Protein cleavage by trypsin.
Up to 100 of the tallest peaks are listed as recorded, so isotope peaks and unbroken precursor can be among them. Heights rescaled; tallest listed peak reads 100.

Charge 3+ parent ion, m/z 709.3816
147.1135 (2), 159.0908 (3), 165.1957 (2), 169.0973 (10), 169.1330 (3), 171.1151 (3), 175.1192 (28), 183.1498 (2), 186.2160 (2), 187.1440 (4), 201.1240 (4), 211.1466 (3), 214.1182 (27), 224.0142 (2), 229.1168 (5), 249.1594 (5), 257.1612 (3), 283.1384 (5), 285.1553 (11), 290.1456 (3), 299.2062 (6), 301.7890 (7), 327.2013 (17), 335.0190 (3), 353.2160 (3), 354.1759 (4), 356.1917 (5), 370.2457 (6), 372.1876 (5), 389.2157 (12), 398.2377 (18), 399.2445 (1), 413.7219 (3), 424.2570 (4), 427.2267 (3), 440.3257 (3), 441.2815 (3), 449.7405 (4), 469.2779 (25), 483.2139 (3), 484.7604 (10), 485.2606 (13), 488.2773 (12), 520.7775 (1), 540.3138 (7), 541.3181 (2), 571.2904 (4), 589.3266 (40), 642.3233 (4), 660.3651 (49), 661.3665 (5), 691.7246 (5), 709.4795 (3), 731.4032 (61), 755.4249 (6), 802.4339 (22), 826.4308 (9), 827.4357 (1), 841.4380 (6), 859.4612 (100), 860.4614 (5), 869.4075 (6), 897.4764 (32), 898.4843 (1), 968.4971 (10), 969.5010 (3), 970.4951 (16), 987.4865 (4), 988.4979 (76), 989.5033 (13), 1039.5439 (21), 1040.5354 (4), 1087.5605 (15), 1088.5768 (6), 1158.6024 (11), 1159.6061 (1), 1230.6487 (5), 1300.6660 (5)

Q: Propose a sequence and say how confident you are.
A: AAALAAAQSAAAAVQ(deam)GAAATVVDR
P(correct): 99%
Could also be: nothing close

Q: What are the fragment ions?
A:
- 175.1192: y1
- 201.1240: internal TV
- 214.1182: b3
- 229.1168: internal VQ(deam)
- 285.1553: internal AAAA
- 290.1456: y2
- 299.2062: a4
- 327.2013: b4
- 370.2457: a5
- 372.1876: y3-NH3
- 389.2157: y3
- 398.2377: b5
- 399.2445: b5 isotope
- 441.2815: a6
- 469.2779: b6
- 488.2773: y4
- 540.3138: b7
- 541.3181: b7 isotope
- 571.2904: y12-NH3 2+
- 589.3266: y5
- 642.3233: y14-NH3 2+
- 660.3651: y6
- 661.3665: y6 isotope
- 731.4032: y7
- 802.4339: y8
- 826.4308: b10
- 827.4357: b10 isotope
- 841.4380: y9-H2O
- 859.4612: y9
- 860.4614: y9 isotope
- 897.4764: b11
- 898.4843: b11 isotope
- 968.4971: b12
- 969.5010: b12 isotope
- 970.4951: y10-H2O
- 988.4979: y10
- 989.5033: y10 isotope
- 1039.5439: b13
- 1087.5605: y11
- 1158.6024: y12
- 1159.6061: y12 isotope
- 1300.6660: y14

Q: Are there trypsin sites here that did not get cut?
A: None present.

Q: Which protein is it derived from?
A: tRNA-binding domain-containing protein (SMACR_01042, A0A8S8ZTN3), residues 136 to 159.

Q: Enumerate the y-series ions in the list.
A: y1, y2, y3, y4, y5, y6, y7, y8, y9, y10, y11, y12 and y14.

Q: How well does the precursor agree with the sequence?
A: We calculate m/z 709.3782, so the error is +4.8 ppm.